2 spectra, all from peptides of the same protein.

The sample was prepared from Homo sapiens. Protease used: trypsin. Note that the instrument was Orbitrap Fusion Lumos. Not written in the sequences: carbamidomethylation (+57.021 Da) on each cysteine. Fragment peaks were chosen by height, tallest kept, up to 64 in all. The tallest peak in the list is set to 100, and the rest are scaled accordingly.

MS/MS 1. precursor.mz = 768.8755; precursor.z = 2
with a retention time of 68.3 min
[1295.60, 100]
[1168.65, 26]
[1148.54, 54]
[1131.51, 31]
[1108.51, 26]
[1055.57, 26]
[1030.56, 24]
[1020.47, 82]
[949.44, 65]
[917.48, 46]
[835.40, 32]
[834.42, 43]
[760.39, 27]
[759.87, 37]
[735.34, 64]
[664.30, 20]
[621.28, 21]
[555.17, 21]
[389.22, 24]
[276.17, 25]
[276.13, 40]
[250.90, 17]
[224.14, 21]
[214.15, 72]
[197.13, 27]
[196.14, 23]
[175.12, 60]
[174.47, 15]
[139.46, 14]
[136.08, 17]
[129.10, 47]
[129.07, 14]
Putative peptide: QIFQADVAMGAETR, probability 99%
Interpreted peaks: 1295.60 y_12 | 1020.47 y_10 | 214.15 a_2 | 949.44 y_9 | 735.34 y_7 | 175.12 y_1 | 1148.54 y_11 | 834.42 y_8 | 276.13 internal-FQ | 759.87 p-H2O++ | 1131.51 y_11-NH3 | 276.17 y_2 | 389.22 b_3 | 224.14 b_2-H2O | 664.30 y_6 | 129.07 internal-GA

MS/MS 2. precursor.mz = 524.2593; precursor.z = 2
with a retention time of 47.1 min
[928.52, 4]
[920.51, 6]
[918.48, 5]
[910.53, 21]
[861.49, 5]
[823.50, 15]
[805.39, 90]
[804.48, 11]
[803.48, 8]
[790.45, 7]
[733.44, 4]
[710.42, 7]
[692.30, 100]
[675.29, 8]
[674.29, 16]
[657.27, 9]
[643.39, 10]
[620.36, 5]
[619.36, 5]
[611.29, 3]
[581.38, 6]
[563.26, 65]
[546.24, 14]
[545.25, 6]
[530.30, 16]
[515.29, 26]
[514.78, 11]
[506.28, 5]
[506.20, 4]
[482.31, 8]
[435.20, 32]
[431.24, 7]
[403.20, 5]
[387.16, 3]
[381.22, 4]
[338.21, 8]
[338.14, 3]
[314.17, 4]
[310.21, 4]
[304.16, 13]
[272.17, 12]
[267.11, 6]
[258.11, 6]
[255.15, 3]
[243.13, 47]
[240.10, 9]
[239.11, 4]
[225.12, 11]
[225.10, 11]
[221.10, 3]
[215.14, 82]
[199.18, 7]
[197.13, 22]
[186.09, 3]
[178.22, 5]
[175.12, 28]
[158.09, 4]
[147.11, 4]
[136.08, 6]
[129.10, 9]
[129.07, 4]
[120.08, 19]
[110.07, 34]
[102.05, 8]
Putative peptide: ELLEQMER, probability 99%
Interpreted peaks: 692.30 y_5 | 805.39 y_6 | 215.14 a_2 | 563.26 y_4 | 243.13 b_2 | 435.20 y_3 | 175.12 y_1 | 674.29 y_5-H2O | 546.24 y_4-NH3 | 304.16 y_2 | 225.12 b_2-H2O | 240.10 internal-EQ-H2O | 338.21 b_3-H2O | 102.05 a_1 | 545.25 y_4-H2O | 258.11 internal-EQ | 403.20 y_6++ | 158.09 y_1-NH3 | 338.14 y_5-NH3++

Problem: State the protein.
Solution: Unconventional myosin-VIIa (MYO7A, Q13402).